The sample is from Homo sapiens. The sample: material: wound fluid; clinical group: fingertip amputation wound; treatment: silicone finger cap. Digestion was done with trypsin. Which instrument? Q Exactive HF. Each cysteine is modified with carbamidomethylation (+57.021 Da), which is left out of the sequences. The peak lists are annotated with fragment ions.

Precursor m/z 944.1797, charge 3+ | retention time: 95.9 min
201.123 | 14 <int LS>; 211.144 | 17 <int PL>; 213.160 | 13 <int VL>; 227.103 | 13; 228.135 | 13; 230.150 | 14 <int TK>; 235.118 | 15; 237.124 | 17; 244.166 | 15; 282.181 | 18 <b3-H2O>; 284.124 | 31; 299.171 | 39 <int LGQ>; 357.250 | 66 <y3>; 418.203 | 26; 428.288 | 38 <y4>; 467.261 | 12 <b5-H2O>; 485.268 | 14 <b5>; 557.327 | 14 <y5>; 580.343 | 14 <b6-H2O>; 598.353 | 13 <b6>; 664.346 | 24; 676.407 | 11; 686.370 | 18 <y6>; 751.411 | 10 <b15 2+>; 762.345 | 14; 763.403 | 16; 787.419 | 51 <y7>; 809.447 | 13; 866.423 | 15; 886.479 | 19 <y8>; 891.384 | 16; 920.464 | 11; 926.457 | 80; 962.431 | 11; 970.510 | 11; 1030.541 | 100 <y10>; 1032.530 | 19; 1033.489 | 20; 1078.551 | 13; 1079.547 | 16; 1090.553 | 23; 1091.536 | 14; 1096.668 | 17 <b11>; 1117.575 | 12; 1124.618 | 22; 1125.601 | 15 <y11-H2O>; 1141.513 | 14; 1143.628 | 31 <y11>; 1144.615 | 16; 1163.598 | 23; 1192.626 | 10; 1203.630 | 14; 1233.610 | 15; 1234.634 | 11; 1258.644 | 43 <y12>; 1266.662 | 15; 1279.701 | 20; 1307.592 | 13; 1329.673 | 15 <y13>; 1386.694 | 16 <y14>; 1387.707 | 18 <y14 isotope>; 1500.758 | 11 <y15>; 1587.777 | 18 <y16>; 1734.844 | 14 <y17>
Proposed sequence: SVLGQLGITKVFSNGADLSGVTEEAPLK (98%)
Chemical formula: C125H208N32O42
Theoretical neutral mass: 2829.5124 Da
Intensity explained: 52%
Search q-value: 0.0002
Source protein: Alpha-1-antitrypsin (SERPINA1, P01009)
Protein positions: 325-352